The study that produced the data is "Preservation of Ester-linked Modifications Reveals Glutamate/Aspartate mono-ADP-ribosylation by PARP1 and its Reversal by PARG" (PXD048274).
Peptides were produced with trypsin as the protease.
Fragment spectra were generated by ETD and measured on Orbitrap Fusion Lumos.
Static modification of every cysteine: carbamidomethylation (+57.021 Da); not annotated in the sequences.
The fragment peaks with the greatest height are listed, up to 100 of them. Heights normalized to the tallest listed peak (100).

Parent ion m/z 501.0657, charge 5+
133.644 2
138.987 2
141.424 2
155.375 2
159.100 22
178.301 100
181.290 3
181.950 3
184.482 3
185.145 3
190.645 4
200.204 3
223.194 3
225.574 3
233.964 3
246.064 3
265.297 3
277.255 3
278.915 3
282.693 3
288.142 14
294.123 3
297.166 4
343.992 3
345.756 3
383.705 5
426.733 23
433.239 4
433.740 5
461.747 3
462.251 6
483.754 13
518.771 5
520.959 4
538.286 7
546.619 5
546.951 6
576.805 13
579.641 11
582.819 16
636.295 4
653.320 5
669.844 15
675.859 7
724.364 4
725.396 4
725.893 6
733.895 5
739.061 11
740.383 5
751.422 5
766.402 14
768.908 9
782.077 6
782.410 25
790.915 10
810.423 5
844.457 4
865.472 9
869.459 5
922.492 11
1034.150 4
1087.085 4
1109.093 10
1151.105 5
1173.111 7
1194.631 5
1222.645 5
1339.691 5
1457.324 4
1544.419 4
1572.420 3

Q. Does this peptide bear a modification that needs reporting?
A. No, nothing to report.

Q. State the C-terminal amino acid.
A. R = arginine.

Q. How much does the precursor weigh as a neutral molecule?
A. 2500.292 Da, i.e. (m/z − 1.00728) × 5.

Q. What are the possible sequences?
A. HAACPVLVGNKWVSNKWLHER
How sure: firm, 99%
Other possibilities: -

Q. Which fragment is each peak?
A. 159.100 z1, 288.142 z2, 297.166 c3, 383.705 c7++, 426.733 z6++, 433.239 c8++, 461.747 c9++, 483.754 z7++, 518.771 c10++, 538.286 z4, 546.619 z13+++, 546.951 z13+++ isotope, 576.805 z9++, 579.641 z14+++, 582.819 c11++, 653.320 c6, 669.844 z10++, 675.859 c12++, 724.364 z5, 725.396 c13++, 725.893 c13++ isotope, 733.895 z11++, 739.061 c19+++, 740.383 y5, 766.402 c7, 768.908 c14++, 782.077 c20+++, 790.915 z12++, 865.472 c8, 922.492 c9, 1339.691 z10+H

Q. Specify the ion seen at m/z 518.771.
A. The peak at m/z 518.771 is assigned to c10++, which represents the first 10 residues (HAACPVLVGN), charge 2+.

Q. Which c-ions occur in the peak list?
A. c3, c6, c7, c8, c9, c10, c11, c12, c13, c14, c19 and c20.

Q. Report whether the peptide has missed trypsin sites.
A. Yes, 2: after K11 and K16.